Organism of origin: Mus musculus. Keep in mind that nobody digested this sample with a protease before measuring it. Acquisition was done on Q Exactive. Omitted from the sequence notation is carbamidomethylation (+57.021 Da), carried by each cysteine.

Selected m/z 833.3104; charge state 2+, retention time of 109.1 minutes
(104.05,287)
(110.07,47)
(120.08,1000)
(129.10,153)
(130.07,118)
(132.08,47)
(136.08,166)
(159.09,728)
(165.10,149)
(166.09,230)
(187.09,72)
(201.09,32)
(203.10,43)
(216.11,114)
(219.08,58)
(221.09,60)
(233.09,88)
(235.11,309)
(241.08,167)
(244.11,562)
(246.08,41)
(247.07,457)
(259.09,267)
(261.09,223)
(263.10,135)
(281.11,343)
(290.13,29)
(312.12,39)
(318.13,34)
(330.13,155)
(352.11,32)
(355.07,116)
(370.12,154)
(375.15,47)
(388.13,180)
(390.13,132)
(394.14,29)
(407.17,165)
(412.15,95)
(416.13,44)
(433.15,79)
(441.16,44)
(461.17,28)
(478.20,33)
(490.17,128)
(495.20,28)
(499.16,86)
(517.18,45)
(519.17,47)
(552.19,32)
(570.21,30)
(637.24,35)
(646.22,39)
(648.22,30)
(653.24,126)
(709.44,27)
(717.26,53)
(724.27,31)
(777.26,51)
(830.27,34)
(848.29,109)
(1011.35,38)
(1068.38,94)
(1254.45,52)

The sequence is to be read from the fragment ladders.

Precursor neutral mass is 1664.606 Da (m/z 833.3104, charge state 2+).

The y series goes from the C-terminus, and its starting value is water plus a proton (19.018):
y1 166.09: +147.07 = F
y2 281.11: +115.02 = D
y3 412.15: +131.04 = M
From the last y ion up to MH+: 1253.46 = a gap, left open

b series (read from the N-terminus; start 1.007, a proton):
b2 261.09: +260.08 = a gap that fits E + M (order open)
b3 390.13: +129.04 = E
b4 519.17: +129.04 = E
b5 648.22: +129.05 = E
b6 777.26: +129.04 = E
b7 848.29: +71.03 = A
b9 1068.38: +220.09 = a gap that fits G + Y (order open)
b10 1254.45: +186.07 = W
What remains between the final b ion and the whole peptide (MH+, less water)? 393.15 = a gap, left open

From these steps alone: <gap 260.08>EEEEA<gap 220.09>WMDF.

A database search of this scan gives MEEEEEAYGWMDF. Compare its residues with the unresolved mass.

Gap 260.08 -> ME (260.083)
Gap 220.09 -> YG (220.085)
Whole peptide: calculated 1664.601 Da, measured 1664.606.

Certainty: 99%
Assignments: 104.05 -> imm M; 120.08 -> imm F; 136.08 -> imm Y; 159.09 -> imm W; 166.09 -> y1; 201.09 -> internal EA; 216.11 -> internal GW-CO; 219.08 -> internal MD-CO; 221.09 -> internal YG; 233.09 -> a2; 235.11 -> internal AY; 241.08 -> internal EE-H2O; 244.11 -> internal GW; 247.07 -> internal MD; 259.09 -> internal EE; 261.09 -> b2; 263.10 -> y2-H2O; 281.11 -> y2; 290.13 -> internal WM-CO; 312.12 -> internal EEA-H2O; 318.13 -> internal WM; 330.13 -> internal EEA; 370.12 -> internal EEE-H2O; 375.15 -> internal GWM; 388.13 -> internal EEE; 390.13 -> b3; 394.14 -> y3-H2O; 407.17 -> internal YGW; 412.15 -> y3; 433.15 -> internal WMD; 490.17 -> internal GWMD; 517.18 -> internal EEEE; 519.17 -> b4; 637.24 -> y5-H2O; 648.22 -> b5; 777.26 -> b6; 848.29 -> b7; 1068.38 -> b9; 1254.45 -> b10